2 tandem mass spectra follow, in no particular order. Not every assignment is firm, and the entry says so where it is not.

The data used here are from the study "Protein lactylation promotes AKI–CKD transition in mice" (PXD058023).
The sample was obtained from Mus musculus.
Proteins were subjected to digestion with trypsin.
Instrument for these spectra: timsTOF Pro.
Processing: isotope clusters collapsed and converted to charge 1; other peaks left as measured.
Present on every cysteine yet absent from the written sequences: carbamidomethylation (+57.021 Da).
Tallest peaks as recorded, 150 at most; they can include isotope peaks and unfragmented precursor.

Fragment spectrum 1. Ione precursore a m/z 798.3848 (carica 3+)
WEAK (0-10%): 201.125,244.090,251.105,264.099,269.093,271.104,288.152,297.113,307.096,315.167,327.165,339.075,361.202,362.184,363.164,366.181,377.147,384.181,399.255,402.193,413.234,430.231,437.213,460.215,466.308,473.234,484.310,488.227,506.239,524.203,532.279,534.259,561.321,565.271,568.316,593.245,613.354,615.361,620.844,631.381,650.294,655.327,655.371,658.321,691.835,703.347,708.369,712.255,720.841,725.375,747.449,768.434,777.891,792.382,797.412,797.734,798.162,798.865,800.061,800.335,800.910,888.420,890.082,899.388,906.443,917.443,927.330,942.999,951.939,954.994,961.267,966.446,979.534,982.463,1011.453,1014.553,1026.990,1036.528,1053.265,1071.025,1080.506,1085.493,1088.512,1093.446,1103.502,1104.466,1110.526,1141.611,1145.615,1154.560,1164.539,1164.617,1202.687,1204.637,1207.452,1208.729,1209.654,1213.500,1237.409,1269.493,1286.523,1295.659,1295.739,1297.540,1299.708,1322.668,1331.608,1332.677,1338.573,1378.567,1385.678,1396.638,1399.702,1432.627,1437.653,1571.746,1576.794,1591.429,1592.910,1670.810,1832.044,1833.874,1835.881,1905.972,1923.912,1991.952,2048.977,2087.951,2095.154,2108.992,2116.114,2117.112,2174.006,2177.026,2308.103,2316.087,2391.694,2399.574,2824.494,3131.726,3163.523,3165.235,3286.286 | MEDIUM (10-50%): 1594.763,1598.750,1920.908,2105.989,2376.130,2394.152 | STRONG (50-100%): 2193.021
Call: SLSGGASYVDFLCHMHK[+86.0368]EIR
Est. probability: 80%
Peak assignments:
631.381,y4
768.434,y5
1036.528,y7
655.327,y9++
1571.746,y11
1670.810,y12
1833.874,y13
917.443,y13++
1920.908,y14
1991.952,y15
2048.977,y16
2105.989,y17
2193.021,y18
201.125,b2
288.152,b3
402.193,b5
473.234,b6
1088.512,y18-NH3++
327.165,b4-H2O
2087.951,b18-H2O
792.382,parent-H2O+++
251.105,int SY
315.167,int LSGG

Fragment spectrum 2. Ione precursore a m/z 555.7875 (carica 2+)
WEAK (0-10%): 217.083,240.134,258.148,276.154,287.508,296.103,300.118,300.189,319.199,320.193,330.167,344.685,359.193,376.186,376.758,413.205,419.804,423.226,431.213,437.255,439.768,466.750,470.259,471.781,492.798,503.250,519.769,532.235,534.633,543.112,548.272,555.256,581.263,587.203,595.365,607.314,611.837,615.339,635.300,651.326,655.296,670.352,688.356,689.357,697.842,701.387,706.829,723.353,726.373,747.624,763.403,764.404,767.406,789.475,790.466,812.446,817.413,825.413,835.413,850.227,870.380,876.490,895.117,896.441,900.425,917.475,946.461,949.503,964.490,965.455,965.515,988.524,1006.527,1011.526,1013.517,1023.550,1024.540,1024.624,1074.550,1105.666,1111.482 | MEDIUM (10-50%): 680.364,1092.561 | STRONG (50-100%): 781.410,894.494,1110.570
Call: SELTGK[+72.0211]FEK
Est. probability: 75%
Peak assignments:
276.154,y2
423.226,y3
680.364,y5
781.410,y6
894.494,y7
217.083,b2
330.167,b3
431.213,b4
688.356,b6
344.685,b6++
835.413,b7
258.148,y2-H2O
763.403,y6-H2O
876.490,y7-H2O
413.205,b4-H2O
817.413,b7-H2O
946.461,b8-H2O
1110.570,parent
359.193,int TGK[+72.0211]